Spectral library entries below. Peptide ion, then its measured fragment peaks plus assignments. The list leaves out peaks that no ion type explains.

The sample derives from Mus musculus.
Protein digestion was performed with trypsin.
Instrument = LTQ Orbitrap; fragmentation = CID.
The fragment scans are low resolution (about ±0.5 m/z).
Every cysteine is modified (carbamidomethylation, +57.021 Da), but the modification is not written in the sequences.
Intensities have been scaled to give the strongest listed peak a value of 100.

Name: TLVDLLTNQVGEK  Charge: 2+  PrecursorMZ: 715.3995
333.26:29 y3
432.37:33 y4
524.40:19 b5-H2O
542.36:50 b5
599.52:16 y11-H2O^2+
608.68:37 y11^2+
637.54:21 b6-H2O
655.53:30 b6
674.43:67 y6
675.50:23 y6 isotope
706.76:34 parent-H2O^2+
756.54:18 b7
775.48:100 y7
776.52:49 y7 isotope
888.54:35 y8
981.51:28 b9-NH3
1001.75:19 y9
1097.79:26 b10
1116.74:30 y10
Match confidence: 99%

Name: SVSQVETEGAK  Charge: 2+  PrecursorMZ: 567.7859
187.19:8 b2
404.36:8 y4
474.89:100 y9^2+
483.42:8 b5-H2O
501.41:22 b5
505.34:12 y5
524.34:9 y10^2+
558.98:89 parent-H2O^2+
634.37:45 y6
635.39:13 y6 isotope
733.55:40 y7
734.54:10 y7 isotope
861.56:16 y8
948.56:90 y9
949.60:17 y9 isotope
Match confidence: 99%